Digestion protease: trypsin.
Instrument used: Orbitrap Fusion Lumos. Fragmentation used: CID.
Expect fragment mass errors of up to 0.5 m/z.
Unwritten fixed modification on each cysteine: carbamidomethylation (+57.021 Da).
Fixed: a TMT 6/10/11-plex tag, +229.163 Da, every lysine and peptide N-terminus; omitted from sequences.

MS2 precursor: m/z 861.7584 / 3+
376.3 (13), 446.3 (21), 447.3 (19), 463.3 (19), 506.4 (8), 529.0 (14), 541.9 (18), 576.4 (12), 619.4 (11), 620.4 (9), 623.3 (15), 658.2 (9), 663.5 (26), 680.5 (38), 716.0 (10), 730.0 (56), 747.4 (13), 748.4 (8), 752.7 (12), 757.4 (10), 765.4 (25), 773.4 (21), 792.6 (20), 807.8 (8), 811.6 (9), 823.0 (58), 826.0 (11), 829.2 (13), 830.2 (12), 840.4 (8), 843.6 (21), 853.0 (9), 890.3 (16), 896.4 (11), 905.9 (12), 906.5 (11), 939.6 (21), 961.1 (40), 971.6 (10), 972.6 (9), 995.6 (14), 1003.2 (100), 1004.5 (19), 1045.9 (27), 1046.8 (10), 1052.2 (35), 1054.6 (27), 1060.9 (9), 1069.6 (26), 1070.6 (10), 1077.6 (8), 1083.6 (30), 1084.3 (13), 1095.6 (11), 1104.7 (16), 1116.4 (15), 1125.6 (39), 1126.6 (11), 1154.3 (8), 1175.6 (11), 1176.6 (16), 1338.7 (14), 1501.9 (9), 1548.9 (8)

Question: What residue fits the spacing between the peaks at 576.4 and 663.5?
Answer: The gap comes to 87.1. The residue that fits is serine (S), residue mass 87.0.

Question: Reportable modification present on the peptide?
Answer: No modifications to list.

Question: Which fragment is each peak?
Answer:
y1 +K: 376.3
y2 +S: 463.3
y3 +L: 576.4
y4 +S: 663.5
y5 +E: 792.6
y6 +F: 939.6
y7 +D: 1054.6
y8 +A: 1125.6
y10 +NV: 1338.7
y11 +Y: 1501.9
y14++ +THA: 905.9
y17++ +PDD: 1069.6
b2 +TD: 446.3
b5 +PDD: 773.4
b7++ +TH: 506.4
b8++ +A: 541.9
b9++ +Y: 623.3
b10++ +N: 680.5
b11++ +V: 730.0
b12++ +A: 765.4
b13++ +D: 823.0
b14++ +F: 896.4
b15++ +E: 961.1
b16++ +S: 1004.5
b18++ +LS: 1104.7
b16-H2O++: 995.6
b17-H2O++: 1052.2
b18-H2O++: 1095.6
y8 iso1: 1126.6

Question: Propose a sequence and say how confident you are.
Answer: TDPDDTHAYNVADFESLSK
Estimated probability: 99%

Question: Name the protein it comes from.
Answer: Collagen alpha-1(XII) chain (Col12a1, Q60847), residues 1348 to 1366.

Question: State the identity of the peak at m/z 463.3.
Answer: m/z 463.3 is identified as y2, representing the last 2 residues (SK), charge 1+.

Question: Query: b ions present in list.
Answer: b2, b5, b7, b8, b9, b10, b11, b12, b13, b14, b15, b16 and b18.

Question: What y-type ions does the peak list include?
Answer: y1, y2, y3, y4, y5, y6, y7, y8, y10, y11, y14 and y17.